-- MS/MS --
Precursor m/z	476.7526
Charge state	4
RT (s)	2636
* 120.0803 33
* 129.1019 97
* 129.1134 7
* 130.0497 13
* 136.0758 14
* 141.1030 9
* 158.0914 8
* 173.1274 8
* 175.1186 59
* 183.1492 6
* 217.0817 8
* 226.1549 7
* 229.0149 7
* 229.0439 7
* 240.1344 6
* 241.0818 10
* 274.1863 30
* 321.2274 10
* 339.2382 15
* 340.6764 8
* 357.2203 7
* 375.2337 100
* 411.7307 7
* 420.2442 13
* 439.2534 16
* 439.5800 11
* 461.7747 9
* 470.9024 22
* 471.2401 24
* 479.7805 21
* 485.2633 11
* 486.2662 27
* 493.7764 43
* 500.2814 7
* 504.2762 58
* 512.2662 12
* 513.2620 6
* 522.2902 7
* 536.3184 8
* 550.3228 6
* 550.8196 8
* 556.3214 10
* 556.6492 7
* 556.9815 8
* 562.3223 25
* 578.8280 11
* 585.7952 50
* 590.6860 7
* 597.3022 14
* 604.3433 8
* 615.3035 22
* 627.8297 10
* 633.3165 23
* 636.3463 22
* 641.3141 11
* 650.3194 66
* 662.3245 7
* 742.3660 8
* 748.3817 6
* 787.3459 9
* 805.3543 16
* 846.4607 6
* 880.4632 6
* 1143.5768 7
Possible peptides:
#1 KPIKPM(ox)QFLGDEETVR 99%
Precursor error: -3.2 ppm
Share of listed intensity explained: 49%
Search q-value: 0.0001
Observed mass: 1902.981 Da
Explained peaks: y(3) 375.2337, y(1) 175.1186, y(4) 504.2762, b(8)^2 493.7764, F immonium 120.0803, y(2) 274.1863, y(4)-H2O 486.2662, y(5) 633.3165, b(11)^2 636.3463, y(5)-H2O 615.3035, y(7) 805.3543, b(3) 339.2382, b(7)^2 420.2442, b(10)^2 578.8280, b(8)-NH3^2 485.2633, b(3)-H2O 321.2274, b(11)-NH3^2 627.8297, y(7)-H2O 787.3459, b(9)^2 13C 550.8196, y(1)-NH3 158.0914, b(7)-NH3^2 411.7307, R immonium 129.1134, y(3)-H2O 357.2203, b(2) 226.1549, b(9)^2 550.3228

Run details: Species of origin: Homo sapiens. The sample: material: frontal cortex; clinical group: Alzheimer's disease. Digestion of the proteins employed Lys-N. Instrument used: Orbitrap Eclipse. Fragmentation used: HCD.